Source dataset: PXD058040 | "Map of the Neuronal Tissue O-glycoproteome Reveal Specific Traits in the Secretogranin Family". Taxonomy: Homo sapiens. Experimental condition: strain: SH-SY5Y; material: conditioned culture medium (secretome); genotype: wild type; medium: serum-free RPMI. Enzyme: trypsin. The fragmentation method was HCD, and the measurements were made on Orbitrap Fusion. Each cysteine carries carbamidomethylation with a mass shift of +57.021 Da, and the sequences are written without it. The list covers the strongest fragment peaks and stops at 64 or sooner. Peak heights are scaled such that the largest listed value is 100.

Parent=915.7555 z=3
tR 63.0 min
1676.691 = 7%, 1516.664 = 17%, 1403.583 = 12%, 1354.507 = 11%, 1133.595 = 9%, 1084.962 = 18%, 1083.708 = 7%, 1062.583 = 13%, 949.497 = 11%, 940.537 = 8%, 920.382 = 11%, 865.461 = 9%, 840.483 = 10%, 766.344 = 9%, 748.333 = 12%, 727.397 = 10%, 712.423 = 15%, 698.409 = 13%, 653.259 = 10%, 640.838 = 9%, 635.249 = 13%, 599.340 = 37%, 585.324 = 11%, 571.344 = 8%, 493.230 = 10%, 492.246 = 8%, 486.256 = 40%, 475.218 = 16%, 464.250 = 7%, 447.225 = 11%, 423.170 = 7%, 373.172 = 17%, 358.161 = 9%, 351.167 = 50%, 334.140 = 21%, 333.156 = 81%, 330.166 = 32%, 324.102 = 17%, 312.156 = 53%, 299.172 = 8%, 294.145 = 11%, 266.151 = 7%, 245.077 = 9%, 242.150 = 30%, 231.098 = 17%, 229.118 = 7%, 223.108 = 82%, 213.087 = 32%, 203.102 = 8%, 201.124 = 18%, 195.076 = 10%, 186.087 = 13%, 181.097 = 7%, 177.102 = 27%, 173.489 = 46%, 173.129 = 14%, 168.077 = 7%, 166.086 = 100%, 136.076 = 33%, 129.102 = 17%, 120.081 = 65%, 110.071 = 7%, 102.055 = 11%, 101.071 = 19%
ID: ETVYCLNDDDETEVLKEDIIQGF (prob. 99%)
Modifications: only the fixed ones
Molecular formula: C118H181N27O46S
Calculated monoisotopic mass: 2744.2375 Da
Explained intensity: 73%
Backbone bonds with an ion: 13 of 22
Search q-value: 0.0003
From protein: X-ray repair cross-complementing protein 5 (XRCC5, P13010)
Protein positions: 292-314
Organism: Homo sapiens
Neutral mass: 2744.245 Da
Termini: one end was not made by the enzyme
Peak labels: y1 = 166.09; y2 = 223.11; y3 = 351.17; y4 = 464.25; y8 = 949.50; y9 = 1062.58; b2 = 231.10; b3 = 330.17; b4 = 493.23; b5 = 653.26; b6 = 766.34; b11 = 1354.51; b18 2+ = 1084.96; y3-H2O = 333.16; y3-NH3 = 334.14; y4-NH3 = 447.23; b2-H2O = 213.09; b3-H2O = 312.16; b4-H2O = 475.22; b5-H2O = 635.25; b6-H2O = 748.33; a1 = 102.06; a2 = 203.10; internal TV-CO = 173.13; internal QG = 186.09; internal TV = 201.12; internal EV = 229.12; internal IQ = 242.15; internal DE = 245.08; internal IQG = 299.17; internal YC = 324.10; internal EDI = 358.16; internal KED = 373.17; internal VYC = 423.17; internal LKED = 486.26; imm. Q = 101.07; imm. F = 120.08; imm. Y = 136.08